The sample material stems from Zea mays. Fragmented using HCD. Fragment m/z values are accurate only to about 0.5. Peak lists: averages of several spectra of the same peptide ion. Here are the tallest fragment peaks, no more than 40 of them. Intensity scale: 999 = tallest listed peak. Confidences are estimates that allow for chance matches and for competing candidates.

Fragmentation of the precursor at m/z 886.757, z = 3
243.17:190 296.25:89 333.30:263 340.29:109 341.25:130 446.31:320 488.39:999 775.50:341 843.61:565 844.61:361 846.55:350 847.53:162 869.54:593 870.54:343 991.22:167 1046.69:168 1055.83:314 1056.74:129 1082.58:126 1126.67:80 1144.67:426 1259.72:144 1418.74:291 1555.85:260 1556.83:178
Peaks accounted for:
333.30 → y3
446.31 → y4
775.50 → y7
846.55 → y8
1046.69 → y10
1418.74 → y13
1555.85 → y14
1055.83 → y18^2
843.61 → b7
1126.67 → y11-NH3
844.61 → b7 isotope
847.53 → y8 isotope
1556.83 → y14 isotope
Ranked matches:
#1 TGIYNMYFIHC[Carbamidomethyl]DPSLASLEIEGK (fairly high)
Mods: carbamidomethylation on C11
Share of listed intensity explained: 51%
Cleavages seen: 9 of 22
Order not fixed by the main ion series: T1-N5, M6-Y7, F8-I9, C11-P13, S14-L15, S17-E19, E21-K23